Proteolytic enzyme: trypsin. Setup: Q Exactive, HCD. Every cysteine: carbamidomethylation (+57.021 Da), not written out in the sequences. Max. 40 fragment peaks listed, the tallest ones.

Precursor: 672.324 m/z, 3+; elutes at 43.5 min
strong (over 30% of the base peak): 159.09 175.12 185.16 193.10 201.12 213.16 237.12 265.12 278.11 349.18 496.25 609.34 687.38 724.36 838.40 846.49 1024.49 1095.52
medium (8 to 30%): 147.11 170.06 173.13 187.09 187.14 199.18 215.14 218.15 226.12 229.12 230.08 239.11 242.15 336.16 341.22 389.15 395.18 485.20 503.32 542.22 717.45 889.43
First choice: TYAANNATLAWNDLFSSR
Assignment confidence: 0.99
Not ruled out: none found
PTMs: none; Elemental formula: C89H131N25O29; Matched intensity: 56%; Bonds covered: 10 of 17; Residues whose order the peaks leave open: T1-Y2, A4-L9
Ion assignments: 175.12 [y1]; 349.18 [y3]; 496.25 [y4]; 609.34 [y5]; 724.36 [y6]; 838.40 [y7]; 1024.49 [y8]; 1095.52 [y9]; 265.12 [b2]; 336.16 [b3]; 237.12 [a2]; 187.14 [internal-TL-CO]; 201.12 [internal-DL-CO]; 215.14 [internal-TL]; 229.12 [internal-DL]; 230.08 [internal-ND]; 159.09 [W immonium]